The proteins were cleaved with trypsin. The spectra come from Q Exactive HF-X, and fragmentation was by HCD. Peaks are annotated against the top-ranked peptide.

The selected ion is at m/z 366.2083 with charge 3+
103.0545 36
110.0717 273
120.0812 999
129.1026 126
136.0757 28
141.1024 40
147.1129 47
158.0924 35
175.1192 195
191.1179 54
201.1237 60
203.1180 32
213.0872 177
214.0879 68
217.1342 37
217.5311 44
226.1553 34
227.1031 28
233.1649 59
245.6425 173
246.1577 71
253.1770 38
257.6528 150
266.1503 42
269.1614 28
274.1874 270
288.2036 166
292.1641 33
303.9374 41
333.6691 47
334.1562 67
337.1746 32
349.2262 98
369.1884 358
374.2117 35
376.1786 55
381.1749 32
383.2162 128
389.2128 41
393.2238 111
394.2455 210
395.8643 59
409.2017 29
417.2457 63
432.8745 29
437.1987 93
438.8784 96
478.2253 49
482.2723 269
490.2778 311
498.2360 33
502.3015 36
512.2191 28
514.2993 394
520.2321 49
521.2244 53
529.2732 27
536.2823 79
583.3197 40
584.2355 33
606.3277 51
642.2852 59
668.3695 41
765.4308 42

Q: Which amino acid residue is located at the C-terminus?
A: Arginine, symbol R.

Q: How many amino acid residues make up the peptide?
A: Its length is 9 residues.

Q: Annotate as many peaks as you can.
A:
175.1192  y1 +R
288.2036  y2 +L
417.2457  y3 +E
514.2993  y4 +P
257.6528  y4²⁺
369.1884  b3 +RPD
482.2723  b4 +I
583.3197  b5 +T
292.1641  b5²⁺
158.0924  y1-NH3

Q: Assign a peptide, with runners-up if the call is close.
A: RPDITPELR, probability 99%

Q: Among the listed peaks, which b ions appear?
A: b3, b4 and b5.

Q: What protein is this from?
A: Alpha-1-acid glycoprotein 2 (Orm2, P07361), residues 149 to 157 (not unique: other genes encoding it, 1).

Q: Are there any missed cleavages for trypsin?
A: No site was missed.

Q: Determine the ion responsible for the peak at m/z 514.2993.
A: That peak, m/z 514.2993, is y4: the last 4 residues (PELR), charge 1+.